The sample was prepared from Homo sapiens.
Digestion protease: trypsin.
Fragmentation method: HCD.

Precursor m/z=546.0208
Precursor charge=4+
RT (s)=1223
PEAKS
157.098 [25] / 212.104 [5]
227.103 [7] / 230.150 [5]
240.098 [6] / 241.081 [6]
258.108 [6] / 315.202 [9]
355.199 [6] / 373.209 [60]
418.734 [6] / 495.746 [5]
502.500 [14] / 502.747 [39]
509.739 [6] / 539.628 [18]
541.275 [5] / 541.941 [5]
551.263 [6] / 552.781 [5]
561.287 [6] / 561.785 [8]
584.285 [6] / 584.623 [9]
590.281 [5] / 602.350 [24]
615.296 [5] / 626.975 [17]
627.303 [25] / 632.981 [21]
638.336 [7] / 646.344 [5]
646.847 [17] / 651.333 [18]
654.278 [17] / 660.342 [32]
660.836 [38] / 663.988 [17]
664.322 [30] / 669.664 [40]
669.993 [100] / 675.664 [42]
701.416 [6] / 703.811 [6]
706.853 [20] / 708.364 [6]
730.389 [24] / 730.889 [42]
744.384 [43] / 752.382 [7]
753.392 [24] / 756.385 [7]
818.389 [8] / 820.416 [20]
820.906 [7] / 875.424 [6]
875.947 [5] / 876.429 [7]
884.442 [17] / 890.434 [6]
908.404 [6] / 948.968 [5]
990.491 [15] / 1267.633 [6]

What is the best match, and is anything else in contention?
GVQEQQVRHEC[+57.0215]EVTKPEK 0.90

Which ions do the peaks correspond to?
157.10 b2 | 355.20 y3-18 | 373.21 y3 | 495.75 y8^2 | 551.26 y9-18^2 | 602.35 y5 | 632.98 y15^3 | 675.66 y16^3 | 701.42 y6 | 706.85 y11^2 | 756.39 y12^2 | 820.42 y13^2 | 875.42 y14-18^2 | 884.44 y14^2 | 948.97 y15^2 | 990.49 y8

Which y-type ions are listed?
y3, y5, y6, y8, y11, y12, y13, y14, y15 and y16.

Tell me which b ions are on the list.
b2.